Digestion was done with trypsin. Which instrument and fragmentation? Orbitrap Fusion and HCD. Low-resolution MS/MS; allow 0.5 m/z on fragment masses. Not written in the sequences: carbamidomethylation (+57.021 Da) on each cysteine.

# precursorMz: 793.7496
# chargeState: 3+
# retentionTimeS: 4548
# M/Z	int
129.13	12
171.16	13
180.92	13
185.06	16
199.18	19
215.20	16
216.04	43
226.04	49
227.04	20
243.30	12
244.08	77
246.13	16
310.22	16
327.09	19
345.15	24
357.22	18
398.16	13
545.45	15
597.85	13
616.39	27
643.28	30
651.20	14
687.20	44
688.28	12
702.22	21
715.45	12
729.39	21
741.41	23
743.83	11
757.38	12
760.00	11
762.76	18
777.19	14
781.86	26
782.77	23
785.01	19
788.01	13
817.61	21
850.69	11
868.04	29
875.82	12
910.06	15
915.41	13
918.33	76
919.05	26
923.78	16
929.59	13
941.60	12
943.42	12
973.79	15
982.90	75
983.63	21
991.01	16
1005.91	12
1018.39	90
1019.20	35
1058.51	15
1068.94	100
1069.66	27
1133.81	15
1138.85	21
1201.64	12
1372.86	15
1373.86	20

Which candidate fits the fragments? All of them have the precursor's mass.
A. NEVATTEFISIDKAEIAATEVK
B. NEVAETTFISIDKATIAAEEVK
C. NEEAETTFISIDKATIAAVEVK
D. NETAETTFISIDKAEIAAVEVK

D. Totals of matched b and y ions: 10 for A, 11 for B, 7 for C and 15 for D.

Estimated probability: 99%
Fragment annotation:
- 246.13: y2
- 545.45: y5
- 616.39: y6
- 729.39: y7
- 929.59: y9
- 643.28: y12 2+
- 1372.86: y13
- 687.20: y13 2+
- 743.83: y14 2+
- 982.90: y18 2+
- 1018.39: y19 2+
- 1068.94: y20 2+
- 244.08: b2
- 345.15: b3
- 129.13: y1-H2O
- 357.22: y3-H2O
- 226.04: b2-H2O
- 327.09: b3-H2O
- 398.16: b4-H2O
- 1058.51: b20-H2O 2+
- 216.04: a2
- 918.33: y17 2+ or b17 2+
- 788.01: precursor-H2O 3+